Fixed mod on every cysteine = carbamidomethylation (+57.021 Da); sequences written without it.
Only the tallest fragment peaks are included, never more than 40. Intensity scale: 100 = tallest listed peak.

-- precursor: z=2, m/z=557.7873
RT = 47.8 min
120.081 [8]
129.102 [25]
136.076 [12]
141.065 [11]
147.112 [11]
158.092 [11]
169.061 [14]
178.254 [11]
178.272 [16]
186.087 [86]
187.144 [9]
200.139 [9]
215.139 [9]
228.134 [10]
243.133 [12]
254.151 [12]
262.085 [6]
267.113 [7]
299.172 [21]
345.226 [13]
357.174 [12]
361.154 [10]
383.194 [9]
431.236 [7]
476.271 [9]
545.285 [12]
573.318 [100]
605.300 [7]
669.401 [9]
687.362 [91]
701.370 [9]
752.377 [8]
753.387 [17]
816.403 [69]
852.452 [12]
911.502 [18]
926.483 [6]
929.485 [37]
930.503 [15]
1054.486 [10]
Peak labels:
- y3 +RLG, 345.226
- y5 +PM, 573.318
- y6 +N, 687.362
- y7 +E, 816.403
- y8 +L, 929.485
- b2 +AN, 186.087
- b3 +L, 299.172
- b2-NH3, 169.061
- a2, 158.092
- int(NL-CO), 200.139
- int(LE-CO), 215.139
- int(NL), 228.134
- int(LE), 243.133
- int(NLE), 357.174
ID: ANLENPMRLG
Estimated probability: 99%
Formula: C46H79N15O15S
Theoretical neutral mass: 1113.5601 Da
Precursor error: -0.0 ppm
Matched intensity: 63%
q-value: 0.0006
Precursor neutral mass: 1113.560 Da

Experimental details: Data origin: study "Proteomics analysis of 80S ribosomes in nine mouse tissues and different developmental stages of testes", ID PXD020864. organism=Mus musculus. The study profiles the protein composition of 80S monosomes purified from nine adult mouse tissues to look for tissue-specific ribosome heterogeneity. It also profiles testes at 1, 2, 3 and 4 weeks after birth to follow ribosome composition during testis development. Sample details: material: kidney; time: adult; extract: 80S ribosome (monosome) proteins. The peptides come from proteins digested with trypsin. Which instrument and fragmentation? Orbitrap Fusion Lumos and HCD.